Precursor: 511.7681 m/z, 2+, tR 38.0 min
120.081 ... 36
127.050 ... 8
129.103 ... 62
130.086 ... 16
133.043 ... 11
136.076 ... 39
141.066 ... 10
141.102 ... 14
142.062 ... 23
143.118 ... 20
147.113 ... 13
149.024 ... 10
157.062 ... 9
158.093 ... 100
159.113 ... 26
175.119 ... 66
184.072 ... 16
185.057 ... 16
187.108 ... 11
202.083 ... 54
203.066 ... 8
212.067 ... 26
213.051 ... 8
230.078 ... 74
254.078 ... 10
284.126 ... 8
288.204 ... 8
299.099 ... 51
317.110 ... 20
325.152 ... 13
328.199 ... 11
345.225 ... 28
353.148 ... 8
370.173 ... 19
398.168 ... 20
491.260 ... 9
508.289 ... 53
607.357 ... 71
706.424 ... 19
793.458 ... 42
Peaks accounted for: 175.119 y1+ | 288.204 y2+ | 345.225 y3+ | 508.289 y4+ | 607.357 y5+ | 706.424 y6+ | 793.458 y7+ | 230.078 b2+ | 317.110 b3+ | 158.093 y1-NH3+ | 328.199 y3-NH3+ | 491.260 y4-NH3+ | 212.067 b2-H2O+ | 299.099 b3-H2O+ | 398.168 b4-H2O+ | 202.083 a2+ | 159.113 int SV-CO | 185.057 int DS-H2O | 187.108 int SV | 203.066 int DS | 136.076 immonium Y
Possible sequences: {"(cam)-GDSVVYGLR": "moderate"}

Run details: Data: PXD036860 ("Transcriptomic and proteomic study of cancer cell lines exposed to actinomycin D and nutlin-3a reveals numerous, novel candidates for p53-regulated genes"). Sampled organism(s): Homo sapiens. Conditions of this sample: strain: A549; time: 48 h; medium: DMEM + 10% FBS 24 h, then serum-free DMEM 24 h. Proteolytic enzyme: trypsin. Mass spectrometer: Q Exactive. Fragmentation method: HCD.